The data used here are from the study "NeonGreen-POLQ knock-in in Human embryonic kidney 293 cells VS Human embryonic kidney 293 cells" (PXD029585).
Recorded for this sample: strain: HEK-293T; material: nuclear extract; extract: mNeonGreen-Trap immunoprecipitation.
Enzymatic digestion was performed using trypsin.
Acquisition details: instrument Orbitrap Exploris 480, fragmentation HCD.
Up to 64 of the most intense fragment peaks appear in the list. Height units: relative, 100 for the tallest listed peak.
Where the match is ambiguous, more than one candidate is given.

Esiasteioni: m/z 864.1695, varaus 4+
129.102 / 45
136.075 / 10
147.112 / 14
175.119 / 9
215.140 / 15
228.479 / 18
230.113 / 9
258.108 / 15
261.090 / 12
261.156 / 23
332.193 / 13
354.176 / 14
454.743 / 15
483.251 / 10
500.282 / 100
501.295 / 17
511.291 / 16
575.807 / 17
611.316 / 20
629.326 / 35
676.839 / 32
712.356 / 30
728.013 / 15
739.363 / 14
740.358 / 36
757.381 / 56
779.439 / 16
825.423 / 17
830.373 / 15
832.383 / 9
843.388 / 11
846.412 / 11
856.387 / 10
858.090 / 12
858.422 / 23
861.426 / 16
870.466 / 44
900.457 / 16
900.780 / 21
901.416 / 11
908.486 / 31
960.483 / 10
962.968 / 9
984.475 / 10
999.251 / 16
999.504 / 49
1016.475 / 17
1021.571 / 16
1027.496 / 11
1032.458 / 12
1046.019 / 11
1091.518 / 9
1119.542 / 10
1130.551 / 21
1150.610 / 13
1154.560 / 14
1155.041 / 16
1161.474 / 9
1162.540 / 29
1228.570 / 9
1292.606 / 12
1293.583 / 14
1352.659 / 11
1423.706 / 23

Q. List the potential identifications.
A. ITHKGEIEIESDAPM[Oxidation]KEQEAAMEIQEPAANK
Confidence in the match: 0.99

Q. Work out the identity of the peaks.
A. y5+ = 500.282 | y7+ = 757.381 | y9+ = 999.504 | y1-H2O+ = 129.102 | y8+ = 870.466 | y7-NH3+ = 740.358 | y6+ = 629.326 | b12++ = 676.839 | b8+ = 908.486 | b13++ = 712.356 | b13+ = 1423.706 | y2+ = 261.156 | y10+ = 1130.551 | y6-H2O+ = 611.316 | b10++ = 575.807 | b9+ = 1021.571 | b7+ = 779.439 | b9++ = 511.291 | b19+++ = 728.013 | b2+ = 215.140 | internal EQ = 258.108 | b8++ = 454.743 | internal PAAN = 354.176 | y7-H2O+ = 739.363 | y1+ = 147.112 | b10+ = 1150.610 | y3+ = 332.193 | b23++ = 1292.606 | internal ME = 261.090 | b12+ = 1352.659 | y5-NH3+ = 483.251 | b19++ = 1091.518 | internal EQ-CO = 230.113 | b17++ = 962.968

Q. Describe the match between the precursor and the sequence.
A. Computed m/z 864.1683, giving +1.4 ppm error.

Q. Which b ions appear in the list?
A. b2, b7, b8, b9, b10, b12, b13, b17, b19 and b23.

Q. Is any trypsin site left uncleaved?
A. 2 in total, after K4 and K16.